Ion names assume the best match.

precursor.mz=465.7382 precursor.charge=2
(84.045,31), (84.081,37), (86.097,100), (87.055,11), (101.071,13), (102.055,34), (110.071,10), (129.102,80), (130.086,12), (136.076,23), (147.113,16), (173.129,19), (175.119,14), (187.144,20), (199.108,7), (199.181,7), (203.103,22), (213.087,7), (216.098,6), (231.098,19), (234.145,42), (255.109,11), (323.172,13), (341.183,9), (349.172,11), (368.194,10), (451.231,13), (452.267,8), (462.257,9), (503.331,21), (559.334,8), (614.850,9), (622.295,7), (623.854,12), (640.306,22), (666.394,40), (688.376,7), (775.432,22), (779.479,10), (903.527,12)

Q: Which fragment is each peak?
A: 147.113: y1+; 234.145: y2+; 349.172: y3+; 462.257: y4+; 129.102: y1-H2O+; 130.086: y1-NH3+; 451.231: b4-H2O+; 84.045: Imm-E-H2O; 84.081: Imm-K-NH3; 86.097: Imm-L/I; 102.055: Imm-E

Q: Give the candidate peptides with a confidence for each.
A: [+42.0106]-VPTELN[+0.9840]SK
Reliability: good

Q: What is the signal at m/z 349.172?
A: Peak m/z 349.172 -> y3+: the last 3 residues (NSK), charge 1+.

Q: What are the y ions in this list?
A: y1, y2, y3 and y4.

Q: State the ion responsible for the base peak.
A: Identity of m/z 86.097: Imm-L/I - the immonium ion of leucine or isoleucine.

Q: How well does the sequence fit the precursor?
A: Referenced to the computed m/z of 465.7426, the error is -9.4 ppm.